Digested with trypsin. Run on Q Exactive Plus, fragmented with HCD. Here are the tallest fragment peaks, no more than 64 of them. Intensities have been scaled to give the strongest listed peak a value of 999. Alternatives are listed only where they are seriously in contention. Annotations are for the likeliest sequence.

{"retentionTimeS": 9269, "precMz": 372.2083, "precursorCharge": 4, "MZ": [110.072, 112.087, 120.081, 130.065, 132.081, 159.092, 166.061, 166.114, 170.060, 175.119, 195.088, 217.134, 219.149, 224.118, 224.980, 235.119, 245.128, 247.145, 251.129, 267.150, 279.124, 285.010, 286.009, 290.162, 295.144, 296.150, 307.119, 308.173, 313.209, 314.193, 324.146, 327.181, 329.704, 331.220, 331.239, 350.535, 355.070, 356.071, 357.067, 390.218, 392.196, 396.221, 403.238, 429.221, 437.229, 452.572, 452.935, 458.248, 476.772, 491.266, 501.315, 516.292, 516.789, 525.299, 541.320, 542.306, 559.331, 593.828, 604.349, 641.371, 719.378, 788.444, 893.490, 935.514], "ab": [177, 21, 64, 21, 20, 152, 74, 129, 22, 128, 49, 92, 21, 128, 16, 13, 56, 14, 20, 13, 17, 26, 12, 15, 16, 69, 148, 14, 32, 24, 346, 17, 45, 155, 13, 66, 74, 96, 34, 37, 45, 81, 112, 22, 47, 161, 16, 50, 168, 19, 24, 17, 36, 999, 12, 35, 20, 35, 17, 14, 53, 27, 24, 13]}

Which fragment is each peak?
y1 175.119, y2 331.220, y2^2 166.114, y4 559.331, y5^2 329.704, y6^2 403.238, y7^2 476.772, y8^2 525.299, y8^3 350.535, y9^2 593.828, y9^3 396.221, y10^3 458.248, b3 437.229, y2-18 313.209, y2-17 314.193, y3-17 429.221, y4-18 541.320, y4-17 542.306, y5-17 641.371, y6-17 788.444, y7-17 935.514, y8-18^2 516.292, y8-17^2 516.789, PF-28 internal 217.134, FV-28 internal 219.149, HP internal 235.119, PF internal 245.128, FV internal 247.145, FF-28 internal 267.150, FF internal 295.144, WH-28 internal 296.150, WH internal 324.146, PFF internal 392.196, PFFV internal 491.266, PFFVL internal 604.349, PFFVLD internal 719.378, H immonium 110.072, R-17 immonium 112.087, F immonium 120.081, W immonium 159.092

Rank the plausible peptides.
IWHPFFVLDRR
Probability: 0.99
Other candidates: -